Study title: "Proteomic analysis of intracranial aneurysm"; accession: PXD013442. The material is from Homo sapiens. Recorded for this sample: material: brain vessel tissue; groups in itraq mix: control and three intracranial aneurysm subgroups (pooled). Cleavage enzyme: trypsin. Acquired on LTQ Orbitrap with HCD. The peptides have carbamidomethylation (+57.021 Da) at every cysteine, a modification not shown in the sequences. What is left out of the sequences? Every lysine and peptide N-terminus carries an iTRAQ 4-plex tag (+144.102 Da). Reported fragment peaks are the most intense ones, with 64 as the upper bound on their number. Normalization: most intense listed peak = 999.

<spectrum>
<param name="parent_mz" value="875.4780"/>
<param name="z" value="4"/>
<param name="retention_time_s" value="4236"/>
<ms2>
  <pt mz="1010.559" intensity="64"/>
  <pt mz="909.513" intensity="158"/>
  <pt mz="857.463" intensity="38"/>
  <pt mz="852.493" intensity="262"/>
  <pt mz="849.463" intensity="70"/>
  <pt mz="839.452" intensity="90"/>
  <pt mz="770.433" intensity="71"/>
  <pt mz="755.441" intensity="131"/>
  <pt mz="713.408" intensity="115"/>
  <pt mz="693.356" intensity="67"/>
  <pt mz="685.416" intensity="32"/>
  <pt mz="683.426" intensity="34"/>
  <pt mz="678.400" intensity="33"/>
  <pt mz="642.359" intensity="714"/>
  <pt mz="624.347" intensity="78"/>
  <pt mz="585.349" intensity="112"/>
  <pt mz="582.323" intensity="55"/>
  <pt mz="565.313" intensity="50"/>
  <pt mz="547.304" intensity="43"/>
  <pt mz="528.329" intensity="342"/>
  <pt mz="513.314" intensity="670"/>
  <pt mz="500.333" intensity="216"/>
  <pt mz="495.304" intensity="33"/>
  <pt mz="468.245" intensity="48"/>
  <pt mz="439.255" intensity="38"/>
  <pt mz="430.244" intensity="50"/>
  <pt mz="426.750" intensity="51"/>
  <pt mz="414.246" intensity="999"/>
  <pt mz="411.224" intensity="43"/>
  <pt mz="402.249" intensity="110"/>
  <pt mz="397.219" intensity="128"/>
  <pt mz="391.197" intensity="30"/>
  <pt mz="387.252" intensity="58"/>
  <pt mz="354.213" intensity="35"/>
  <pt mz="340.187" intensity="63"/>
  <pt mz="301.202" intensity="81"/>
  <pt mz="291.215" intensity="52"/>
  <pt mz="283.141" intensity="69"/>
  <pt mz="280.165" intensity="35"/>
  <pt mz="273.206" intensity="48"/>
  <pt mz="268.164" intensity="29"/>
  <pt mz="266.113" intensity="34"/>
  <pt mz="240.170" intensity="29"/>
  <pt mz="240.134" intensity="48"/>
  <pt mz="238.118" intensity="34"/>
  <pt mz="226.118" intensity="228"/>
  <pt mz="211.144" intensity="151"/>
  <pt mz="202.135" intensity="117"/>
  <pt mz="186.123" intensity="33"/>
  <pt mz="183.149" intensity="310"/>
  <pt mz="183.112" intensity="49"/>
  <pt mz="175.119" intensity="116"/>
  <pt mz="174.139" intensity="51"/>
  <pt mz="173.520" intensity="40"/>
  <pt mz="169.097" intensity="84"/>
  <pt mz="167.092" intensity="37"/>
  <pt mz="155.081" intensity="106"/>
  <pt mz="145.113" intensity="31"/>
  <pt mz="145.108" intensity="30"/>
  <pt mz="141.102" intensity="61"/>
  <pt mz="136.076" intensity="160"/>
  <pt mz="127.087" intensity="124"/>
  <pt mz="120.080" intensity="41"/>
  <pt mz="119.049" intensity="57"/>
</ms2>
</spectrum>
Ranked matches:
1) GVNIGGAGSYIYEKPLAEGPQVTGPIEVPAAR (99%)
Formula: C152[13C]6H252N40[15N]2O47 | Precursor error: +1.9 ppm | Bond coverage: 16 of 31 | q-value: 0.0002 | Protein match: Cysteine-rich protein 2 (CRIP2, P52943) | Residues: 66-97 | Taxon: Homo sapiens | Measured neutral mass: 3497.883 Da | Order not fixed by the main ion series: N3-I4, Y10-K14, P15-V22, I26-E27, P29-A31
Peak annotations:
y1 175.119
y4 414.246
y5 513.314
y7 755.441
y8 852.493
y8(2+) 426.750
y9 909.513
y10 1010.559
b1 202.135
b2 301.202
b4 528.329
b5 585.349
b6 642.359
b7 713.408
b8 770.433
b9 857.463
b14(2+) 849.463
y4-NH3 397.219
b6-H2O 624.347
b9-H2O 839.452
a1 174.139
a2 273.206
a3 387.252
a4 500.333
a7 685.416
int(GP-CO) 127.087
int(PA-CO) 141.102
int(GP) 155.081
int(PA) 169.097
int(PL-CO) 183.149
int(PL) 211.144
int(PQ) 226.118
int(PAA) 240.134
int(GPI) 268.164
int(GPQ) 283.141
int(PIE) 340.187
int(EK) 402.249
int(PLAE) 411.224
int(PIEV) 439.255
int(PLAEG) 468.245
int(YEK-H2O) 547.304
int(YEK) 565.313
int(IYEK) 678.400
imm. Y 136.076
cleaved tag 145.108